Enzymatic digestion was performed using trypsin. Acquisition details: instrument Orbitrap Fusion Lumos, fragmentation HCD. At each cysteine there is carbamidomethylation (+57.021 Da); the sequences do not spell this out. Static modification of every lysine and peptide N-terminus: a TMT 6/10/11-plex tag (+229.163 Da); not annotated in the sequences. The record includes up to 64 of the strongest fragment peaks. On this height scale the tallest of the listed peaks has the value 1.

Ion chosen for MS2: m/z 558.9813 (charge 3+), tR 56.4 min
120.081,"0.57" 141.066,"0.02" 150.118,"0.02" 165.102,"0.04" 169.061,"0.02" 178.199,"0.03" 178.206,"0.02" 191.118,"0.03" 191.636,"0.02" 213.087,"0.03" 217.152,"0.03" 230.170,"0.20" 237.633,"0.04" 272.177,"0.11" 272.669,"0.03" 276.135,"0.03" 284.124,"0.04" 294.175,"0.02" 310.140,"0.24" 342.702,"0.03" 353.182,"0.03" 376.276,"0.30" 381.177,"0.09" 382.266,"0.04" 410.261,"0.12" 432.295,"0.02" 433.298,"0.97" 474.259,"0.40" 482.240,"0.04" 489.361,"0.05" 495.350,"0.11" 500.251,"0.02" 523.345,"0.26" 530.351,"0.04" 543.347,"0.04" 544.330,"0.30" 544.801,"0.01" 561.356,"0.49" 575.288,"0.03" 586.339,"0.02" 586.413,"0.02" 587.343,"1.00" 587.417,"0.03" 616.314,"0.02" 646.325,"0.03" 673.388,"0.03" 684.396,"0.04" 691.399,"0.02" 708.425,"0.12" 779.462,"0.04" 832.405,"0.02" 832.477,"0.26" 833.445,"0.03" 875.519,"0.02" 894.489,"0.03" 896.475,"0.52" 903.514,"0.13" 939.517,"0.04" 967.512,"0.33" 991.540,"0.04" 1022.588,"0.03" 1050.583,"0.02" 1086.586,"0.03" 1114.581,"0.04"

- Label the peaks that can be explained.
  * 587.343 = b_3
* 433.298 = y_2
* 120.081 = immonium F
* 896.475 = b_6
* 561.356 = y_3
* 474.259 = b_2
* 967.512 = b_7
* 376.276 = y_1
* 544.330 = y_3-NH3
* 523.345 = b_3-CH4SO
* 832.477 = b_6-CH4SO
* 310.140 = internal PPD
* 230.170 = cleaved tag
* 903.514 = b_7-CH4SO
* 708.425 = y_4
* 410.261 = b_2-CH4SO
* 381.177 = internal PPDA
* 543.347 = y_3-H2O
* 1114.581 = b_8
* 284.124 = internal PDA
* 939.517 = a_7
* 684.396 = b_4
* 991.540 = y_7
* 779.462 = y_5
* 272.669 = y_3-NH3(2+)
* 276.135 = internal FQ
* 894.489 = y_6
* 1086.586 = a_8
* 213.087 = internal PD
* 217.152 = y_2(2+)
* 1050.583 = b_8-CH4SO
* 691.399 = y_4-NH3
* 544.801 = y_8(2+)

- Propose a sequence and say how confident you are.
  PM(ox)LPPDAFQGK
Probability correct: 95%

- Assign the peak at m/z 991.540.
  The m/z 991.540 peak is y_7, meaning the last 7 residues (PDAFQGK), charge 1+.

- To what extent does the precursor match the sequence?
  The calculated m/z equals 558.9812; accordingly, the error equals +0.2 ppm.